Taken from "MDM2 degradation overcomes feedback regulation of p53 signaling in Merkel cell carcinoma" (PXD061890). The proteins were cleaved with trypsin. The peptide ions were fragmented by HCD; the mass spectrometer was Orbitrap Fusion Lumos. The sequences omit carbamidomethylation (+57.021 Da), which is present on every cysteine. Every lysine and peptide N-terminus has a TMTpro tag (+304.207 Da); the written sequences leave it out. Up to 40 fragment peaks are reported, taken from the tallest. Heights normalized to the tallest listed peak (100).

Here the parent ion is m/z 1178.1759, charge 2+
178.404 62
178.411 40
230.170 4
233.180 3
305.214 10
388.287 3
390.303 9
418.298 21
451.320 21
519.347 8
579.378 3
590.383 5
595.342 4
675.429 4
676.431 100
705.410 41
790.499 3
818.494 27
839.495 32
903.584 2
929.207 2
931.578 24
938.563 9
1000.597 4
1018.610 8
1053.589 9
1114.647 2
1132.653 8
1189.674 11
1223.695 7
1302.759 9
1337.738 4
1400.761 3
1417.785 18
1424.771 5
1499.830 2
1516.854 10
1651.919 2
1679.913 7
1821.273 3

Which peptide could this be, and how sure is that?
ITADLLSNGIDVYPQK (near certain, 99%)

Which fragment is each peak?
y3+: 676.431
b4+: 705.410
y4+: 839.495
b5+: 818.494
b6+: 931.578
b1+: 418.298
y1+: 451.320
b11+: 1417.785
b9+: 1189.674
b12+: 1516.854
tag ion: 305.214
b10+: 1302.759
y5+: 938.563
y6+: 1053.589
a1+: 390.303
b8+: 1132.653
b2+: 519.347
b7+: 1018.610
b13+: 1679.913
y8+: 1223.695
b3+: 590.383
y10+: 1424.771
y9+: 1337.738
b7-H2O+: 1000.597
a5+: 790.499
y2+: 579.378
b11-NH3+: 1400.761
b8-H2O+: 1114.647
a13+: 1651.919
a6+: 903.584
b12-NH3+: 1499.830

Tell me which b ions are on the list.
b1, b2, b3, b4, b5, b6, b7, b8, b9, b10, b11, b12 and b13.

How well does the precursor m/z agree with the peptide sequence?
Against the calculated m/z of 1178.1744, the error is +1.3 ppm.

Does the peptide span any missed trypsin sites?
There are none.